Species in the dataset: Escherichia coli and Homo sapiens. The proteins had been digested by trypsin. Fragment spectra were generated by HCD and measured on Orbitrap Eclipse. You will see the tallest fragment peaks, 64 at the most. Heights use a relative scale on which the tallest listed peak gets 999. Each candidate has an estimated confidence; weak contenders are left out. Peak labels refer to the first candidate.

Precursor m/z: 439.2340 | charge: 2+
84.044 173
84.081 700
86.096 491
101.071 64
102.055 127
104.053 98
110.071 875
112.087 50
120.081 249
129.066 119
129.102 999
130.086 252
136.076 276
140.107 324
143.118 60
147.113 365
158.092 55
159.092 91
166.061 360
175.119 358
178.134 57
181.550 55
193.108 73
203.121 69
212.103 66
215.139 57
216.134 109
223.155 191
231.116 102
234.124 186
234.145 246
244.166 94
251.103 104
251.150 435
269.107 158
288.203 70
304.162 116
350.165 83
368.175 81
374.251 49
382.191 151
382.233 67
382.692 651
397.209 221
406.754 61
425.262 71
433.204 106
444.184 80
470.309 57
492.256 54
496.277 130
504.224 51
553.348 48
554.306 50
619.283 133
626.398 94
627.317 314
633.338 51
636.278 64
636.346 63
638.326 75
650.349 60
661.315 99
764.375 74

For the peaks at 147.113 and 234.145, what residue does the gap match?
The observed gap, 87.032, agrees with the residue mass of serine (S), 87.032.

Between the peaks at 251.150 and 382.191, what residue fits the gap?
The match is methionine (M): gap 131.041, residue mass 131.040.

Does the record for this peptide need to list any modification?
No reportable modification.

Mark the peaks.
84.08,immonium K-NH3
86.10,immonium L/I
104.05,immonium M
110.07,immonium H
129.10,y1-H2O
130.09,y1-NH3
136.08,immonium Y
147.11,y1
203.12,MV-CO internal
216.13,y2-H2O
223.16,a2
231.12,MV internal
234.15,y2
251.10,YS internal
251.15,b2
269.11,HM internal
368.18,HMV internal
382.19,b3
382.69,y6^2
397.21,y3
496.28,y4
627.32,y5
764.38,y6

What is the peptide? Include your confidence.
  IHMVYSK	99%

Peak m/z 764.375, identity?
The ion observed at m/z 764.375 is y6. It represents the last 6 residues (HMVYSK), charge 1+.

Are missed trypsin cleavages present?
There are none.